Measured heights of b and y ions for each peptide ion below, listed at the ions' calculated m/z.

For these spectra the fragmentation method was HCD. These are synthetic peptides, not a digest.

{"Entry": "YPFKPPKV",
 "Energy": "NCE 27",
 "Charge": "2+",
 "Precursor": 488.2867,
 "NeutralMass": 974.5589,
 "msms": [[118.086, 2, "y1"], [246.181, 2, "y2"], [261.123, 11, "b2"], [343.234, 1, "y3"], [358.229, 2, "y6 2+"], [365.700, 1, "b6 2+"], [406.755, 100, "y7 2+"], [408.192, 3, "b3"], [429.747, 17, "b7 2+"], [440.287, 23, "y4"], [536.287, 4, "b4"], [568.382, 8, "y5"], [633.340, 1, "b5"], [715.450, 24, "y6"], [730.392, 1, "b6"], [812.503, 16, "y7"], [858.487, 1, "b7"]]}

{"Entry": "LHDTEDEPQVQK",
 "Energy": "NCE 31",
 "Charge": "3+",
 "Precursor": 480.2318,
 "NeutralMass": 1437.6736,
 "msms": [[147.113, 26, "y1"], [251.150, 30, "b2"], [275.171, 11, "y2"], [298.637, 4, "b5 2+"], [300.179, 86, "y5 2+"], [356.151, 5, "b6 2+"], [366.177, 15, "b3"], [374.240, 24, "y3"], [467.225, 16, "b4"], [469.199, 2, "b8 2+"], [502.298, 16, "y4"], [533.228, 3, "b9 2+"], [596.267, 25, "b5"], [599.351, 100, "y5"], [711.294, 58, "b6"], [728.394, 3, "y6"], [840.337, 26, "b7"], [843.421, 3, "y7"]]}

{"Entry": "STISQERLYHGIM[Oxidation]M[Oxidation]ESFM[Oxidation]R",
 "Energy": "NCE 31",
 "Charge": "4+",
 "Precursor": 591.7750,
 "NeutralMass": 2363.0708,
 "msms": [[175.119, 10, "y1"], [189.087, 45, "b2"], [302.171, 1, "b3"], [322.154, 3, "y2"], [416.670, 2, "y6 2+"], [469.223, 11, "y3"], [490.188, 13, "y7 2+"], [511.589, 2, "b13 3+"], [556.255, 26, "y4"], [575.240, 6, "y9 2+"], [608.309, 2, "b10 2+"], [616.613, 3, "y14 3+"], [636.820, 4, "b11 2+"], [643.770, 5, "y10 2+"], [646.304, 13, "b6"], [659.299, 6, "y15 3+"], [685.297, 11, "y5"], [688.310, 66, "y16 3+"], [726.004, 100, "y17 3+"], [759.687, 15, "y18 3+"], [766.880, 6, "b13 2+"], [781.844, 2, "y12 2+"], [832.333, 8, "y6"], [840.398, 2, "b14 2+"], [979.368, 6, "y7"], [988.445, 2, "y15 2+"], [1031.961, 2, "y16 2+"], [1149.474, 4, "y9"]]}

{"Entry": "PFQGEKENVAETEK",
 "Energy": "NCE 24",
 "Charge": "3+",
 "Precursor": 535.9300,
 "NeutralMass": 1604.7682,
 "msms": [[147.113, 11, "y1"], [245.128, 46, "b2"], [276.155, 1, "y2"], [289.145, 2, "y5 2+"], [338.679, 1, "y6 2+"], [373.187, 22, "b3"], [377.203, 10, "y3"], [395.701, 1, "y7 2+"], [408.698, 8, "b7 2+"], [430.208, 5, "b4"], [460.222, 3, "y8 2+"], [465.719, 8, "b8 2+"], [506.246, 11, "y4"], [515.254, 13, "b9 2+"], [524.269, 9, "y9 2+"], [550.772, 3, "b10 2+"], [559.251, 10, "b5"], [577.283, 36, "y5"], [588.791, 3, "y10 2+"], [615.293, 5, "b11 2+"], [617.302, 58, "y11 2+"], [665.817, 3, "b12 2+"], [676.351, 8, "y6"], [681.331, 100, "y12 2+"], [687.346, 3, "b6"], [730.339, 3, "b13 2+"], [754.865, 64, "y13 2+"], [790.394, 8, "y7"], [816.389, 1, "b7"], [919.437, 3, "y8"], [930.432, 2, "b8"], [1047.532, 1, "y9"], [1100.537, 1, "b10"], [1233.596, 1, "y11"]]}

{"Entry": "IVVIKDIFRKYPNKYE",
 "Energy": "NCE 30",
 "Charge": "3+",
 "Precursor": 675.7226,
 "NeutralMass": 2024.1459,
 "msms": [[148.060, 38, "y1"], [213.160, 68, "b2"], [311.124, 21, "y2"], [312.228, 19, "b3"], [650.314, 17, "y5"], [679.367, 16, "y10 2+"], [736.880, 14, "y11 2+"], [800.928, 41, "y12 2+"], [857.470, 40, "y13 2+"], [907.004, 100, "y14 2+"], [956.538, 17, "y15 2+"], [1472.753, 5, "y11"]]}

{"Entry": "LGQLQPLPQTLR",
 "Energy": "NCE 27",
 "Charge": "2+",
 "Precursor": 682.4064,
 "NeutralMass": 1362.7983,
 "msms": [[171.113, 3, "b2"], [175.119, 2, "y1"], [288.203, 1, "y2"], [299.171, 53, "b3"], [364.227, 1, "y6 2+"], [389.251, 2, "y3"], [412.255, 20, "b4"], [412.753, 2, "y7 2+"], [476.782, 2, "y8 2+"], [517.309, 1, "y4"], [533.324, 1, "y9 2+"], [540.314, 22, "b5"], [597.354, 2, "y10 2+"], [614.362, 19, "y5"], [625.864, 1, "y11 2+"], [637.367, 1, "b6"], [727.446, 2, "y6"], [750.451, 3, "b7"], [824.499, 100, "y7"], [847.504, 1, "b8"], [952.557, 16, "y8"], [975.562, 1, "b9"], [1065.641, 7, "y9"], [1076.610, 1, "b10"], [1189.694, 1, "b11"], [1193.700, 1, "y10"], [1250.722, 1, "y11"]]}